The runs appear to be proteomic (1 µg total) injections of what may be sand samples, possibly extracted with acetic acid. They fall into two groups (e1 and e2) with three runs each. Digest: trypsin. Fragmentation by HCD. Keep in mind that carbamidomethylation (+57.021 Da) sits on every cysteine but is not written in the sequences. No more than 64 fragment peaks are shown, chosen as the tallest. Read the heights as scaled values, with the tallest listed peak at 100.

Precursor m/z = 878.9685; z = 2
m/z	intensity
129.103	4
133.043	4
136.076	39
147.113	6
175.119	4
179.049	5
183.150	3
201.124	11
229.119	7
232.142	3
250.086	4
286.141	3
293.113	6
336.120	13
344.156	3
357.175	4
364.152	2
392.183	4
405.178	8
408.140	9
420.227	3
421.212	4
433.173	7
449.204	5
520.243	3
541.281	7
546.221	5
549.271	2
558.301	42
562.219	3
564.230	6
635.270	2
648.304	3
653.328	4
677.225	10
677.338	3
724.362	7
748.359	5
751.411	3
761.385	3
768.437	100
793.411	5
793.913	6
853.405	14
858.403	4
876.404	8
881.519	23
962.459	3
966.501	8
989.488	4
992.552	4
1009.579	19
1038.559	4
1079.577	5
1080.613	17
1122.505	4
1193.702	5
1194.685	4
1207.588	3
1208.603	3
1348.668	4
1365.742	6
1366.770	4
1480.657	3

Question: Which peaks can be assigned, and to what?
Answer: 175.119 is y1 +R | 232.142 is y2 +G | 558.301 is y5 +PTQ | 768.437 is y7 +PI | 881.519 is y8 +I | 1009.579 is y9 +Q | 1080.613 is y10 +A | 1193.702 is y11 +L | 1365.742 is y13 +GD | 229.119 is b2 +DL | 392.183 is b3 +Y | 449.204 is b4 +G | 564.230 is b5 +D | 748.359 is b7 +LA | 876.404 is b8 +Q | 989.488 is b9 +I | 541.281 is y5-NH3 | 751.411 is y7-NH3 | 992.552 is y9-NH3 | 546.221 is b5-H2O | 858.403 is b8-H2O | 201.124 is a2 | 421.212 is a4 | 286.141 is internal GDL | 336.120 is internal YGD | 357.175 is internal GDLA | 136.076 is immonium Y

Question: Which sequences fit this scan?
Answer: DLYGDLAQIPIPTQGR
Reliability: 0.99